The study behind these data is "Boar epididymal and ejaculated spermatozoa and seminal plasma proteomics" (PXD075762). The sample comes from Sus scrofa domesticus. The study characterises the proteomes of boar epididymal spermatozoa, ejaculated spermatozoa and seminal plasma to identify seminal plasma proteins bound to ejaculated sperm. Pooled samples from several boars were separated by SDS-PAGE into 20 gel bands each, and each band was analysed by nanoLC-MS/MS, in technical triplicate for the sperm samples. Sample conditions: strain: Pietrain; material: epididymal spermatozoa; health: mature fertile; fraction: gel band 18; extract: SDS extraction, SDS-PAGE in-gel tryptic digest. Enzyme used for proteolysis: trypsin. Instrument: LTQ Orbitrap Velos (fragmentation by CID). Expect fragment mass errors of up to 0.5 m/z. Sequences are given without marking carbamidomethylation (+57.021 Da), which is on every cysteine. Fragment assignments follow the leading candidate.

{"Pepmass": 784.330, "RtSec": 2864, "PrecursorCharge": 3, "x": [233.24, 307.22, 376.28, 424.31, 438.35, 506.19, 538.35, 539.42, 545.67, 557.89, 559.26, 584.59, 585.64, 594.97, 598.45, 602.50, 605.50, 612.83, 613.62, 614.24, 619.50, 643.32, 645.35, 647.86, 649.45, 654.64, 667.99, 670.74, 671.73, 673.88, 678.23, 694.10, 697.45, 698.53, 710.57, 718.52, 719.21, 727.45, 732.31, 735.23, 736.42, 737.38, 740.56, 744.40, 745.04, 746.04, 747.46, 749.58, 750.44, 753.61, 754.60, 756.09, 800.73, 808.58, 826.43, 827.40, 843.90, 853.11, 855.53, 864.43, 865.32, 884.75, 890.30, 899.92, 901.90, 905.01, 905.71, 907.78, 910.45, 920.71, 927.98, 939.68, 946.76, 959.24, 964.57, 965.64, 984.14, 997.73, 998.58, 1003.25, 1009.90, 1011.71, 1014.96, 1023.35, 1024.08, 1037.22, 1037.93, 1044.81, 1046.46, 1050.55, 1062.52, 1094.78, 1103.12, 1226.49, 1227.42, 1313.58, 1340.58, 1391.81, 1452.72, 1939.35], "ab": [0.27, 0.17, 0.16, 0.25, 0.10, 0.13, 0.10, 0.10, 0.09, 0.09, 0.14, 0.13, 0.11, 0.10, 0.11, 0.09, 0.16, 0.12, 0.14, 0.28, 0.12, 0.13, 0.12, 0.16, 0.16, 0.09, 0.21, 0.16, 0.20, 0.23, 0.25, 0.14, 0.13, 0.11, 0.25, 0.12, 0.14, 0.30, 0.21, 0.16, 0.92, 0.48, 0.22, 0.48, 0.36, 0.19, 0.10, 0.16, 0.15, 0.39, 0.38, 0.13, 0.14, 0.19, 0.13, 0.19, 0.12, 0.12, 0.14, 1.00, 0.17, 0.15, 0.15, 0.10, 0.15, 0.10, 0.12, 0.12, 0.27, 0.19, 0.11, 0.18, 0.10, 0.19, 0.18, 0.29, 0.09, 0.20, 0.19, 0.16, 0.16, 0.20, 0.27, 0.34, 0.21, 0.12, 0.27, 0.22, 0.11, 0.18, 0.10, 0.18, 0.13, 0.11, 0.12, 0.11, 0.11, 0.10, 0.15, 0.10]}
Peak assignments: 864.43: y7; 736.42: y6; 737.38: y6 isotope; 744.40: b13^2+; 1023.35: b18^2+; 233.24: a2; 424.31: b3; 1011.71: y8; 808.58: b14^2+; 827.40: y14^2+; 964.57: y17^2+ or b17-18^2+; 865.32: y7 isotope; 307.22: y2; 649.45: y5; 735.23: y12^2+ or b13-18^2+; 670.74: b12^2+; 826.43: b7; 907.78: y15^2+ or b16-18^2+; 1340.58: b12; 1226.49: b11; 538.35: b5
Candidate: FIYGGCQGN(deam)NNNFQSENVCK, tentative; alternatively FIYGGCQGNN(deam)NNFQSENVCK, speculative; alternatively FIYGGCQGNNN(deam)NFQSENVCK, speculative
Measured neutral mass: 2349.968 Da